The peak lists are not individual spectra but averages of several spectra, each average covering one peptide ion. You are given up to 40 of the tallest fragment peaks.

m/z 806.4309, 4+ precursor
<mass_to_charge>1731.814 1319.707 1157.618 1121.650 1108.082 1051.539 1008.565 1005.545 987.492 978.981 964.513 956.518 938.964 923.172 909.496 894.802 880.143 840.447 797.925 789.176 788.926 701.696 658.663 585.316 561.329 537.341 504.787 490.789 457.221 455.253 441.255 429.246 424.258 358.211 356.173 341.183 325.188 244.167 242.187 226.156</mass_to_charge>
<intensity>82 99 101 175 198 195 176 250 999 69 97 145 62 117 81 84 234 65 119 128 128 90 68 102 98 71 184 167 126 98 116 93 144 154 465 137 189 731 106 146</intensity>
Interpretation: AHFTKPNIVIKPNANSRPTGDTTGYLANPK, 90%
Modifications: none
Elemental formula: C143H228N42O43
Calculated monoisotopic mass: 3221.6945 Da
Share of listed intensity explained: 84%
From protein: Anaerobic dimethyl sulfoxide reductase chain B (dmsB, P18776)
Position in protein: 174-203
Organism: Escherichia coli
Order taken from the database: A1-H2, P6-I8, N13-D21, T22-L26, P29-K30
Peak labels: 226.16 y2-H2O; 242.19 internal IK; 244.17 y2; 325.19 internal PNI; 341.18 y3-NH3; 356.17 b3; 358.21 y3; 424.26 internal PNIV; 429.25 y4; 455.25 b8 2+; 457.22 b4; 504.79 b9 2+; 537.34 internal PNIVI; 561.33 b10 2+; 585.32 b5; 658.66 y19 3+; 880.14 y25 3+; 909.50 b8; 938.96 y18 2+; 956.52 y27 3+; 964.51 y9; 978.98 y19-NH3 2+; 987.49 y19 2+; 1005.55 y28 3+; 1008.57 b9; 1051.54 y20 2+; 1108.08 y21 2+; 1121.65 b10; 1157.62 y22 2+; 1319.71 y25 2+

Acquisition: The material is from Escherichia coli. The technique used to fragment the peptides was HCD.